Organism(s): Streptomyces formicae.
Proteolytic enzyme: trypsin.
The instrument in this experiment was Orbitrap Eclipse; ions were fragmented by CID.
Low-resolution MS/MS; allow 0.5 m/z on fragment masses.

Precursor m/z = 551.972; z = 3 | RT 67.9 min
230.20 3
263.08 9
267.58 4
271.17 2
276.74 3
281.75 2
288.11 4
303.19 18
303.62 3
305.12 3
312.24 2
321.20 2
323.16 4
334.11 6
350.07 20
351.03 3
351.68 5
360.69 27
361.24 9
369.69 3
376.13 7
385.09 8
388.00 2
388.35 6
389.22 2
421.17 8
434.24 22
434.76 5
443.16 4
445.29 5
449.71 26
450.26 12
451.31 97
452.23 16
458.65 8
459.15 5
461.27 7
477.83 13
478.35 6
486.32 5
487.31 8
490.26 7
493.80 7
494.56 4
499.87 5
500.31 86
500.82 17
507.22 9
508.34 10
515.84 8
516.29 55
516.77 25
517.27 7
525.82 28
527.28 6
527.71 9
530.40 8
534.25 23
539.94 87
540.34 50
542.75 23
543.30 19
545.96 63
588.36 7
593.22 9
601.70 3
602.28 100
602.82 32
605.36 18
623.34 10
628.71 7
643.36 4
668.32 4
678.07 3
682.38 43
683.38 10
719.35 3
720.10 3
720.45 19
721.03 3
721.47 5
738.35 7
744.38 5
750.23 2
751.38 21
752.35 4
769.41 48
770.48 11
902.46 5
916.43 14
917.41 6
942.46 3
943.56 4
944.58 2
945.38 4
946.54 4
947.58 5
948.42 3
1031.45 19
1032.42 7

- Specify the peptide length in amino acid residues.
  Peptide length = 9 residues.

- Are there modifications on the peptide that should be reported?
  Yes (a TMTpro tag on the N-terminus and a TMTpro tag on K9).

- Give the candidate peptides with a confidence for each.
  (tmtpro)-YDVSFDATK(tmtpro) (prob. 0.99)

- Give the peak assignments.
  [(434.24, "y1-NH3+ or y5-H2O++"), (449.71, "b5-H2O++"), (451.31, "y1+"), (452.23, "y1+ iso1"), (477.83, "y6-H2O++"), (507.22, "b6-H2O++"), (516.29, "b6++"), (542.75, "b7-H2O++"), (545.96, "prec-H2O+++"), (602.28, "b8++"), (605.36, "y3-H2O+"), (623.34, "y3+"), (682.38, "b3+"), (683.38, "b3+ iso1"), (738.35, "y4+"), (751.38, "b4-H2O+"), (752.35, "b4-H2O+ iso1"), (769.41, "b4+"), (770.48, "b4+ iso1"), (916.43, "b5+"), (917.41, "b5+ iso1"), (1031.45, "b6+"), (1032.42, "b6+ iso1")]

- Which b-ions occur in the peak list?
  b3, b4, b5, b6 and b8.

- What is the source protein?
  Peptidase M14 domain-containing protein (KY5_2482, A0A291Q6T9), residues 636 to 644.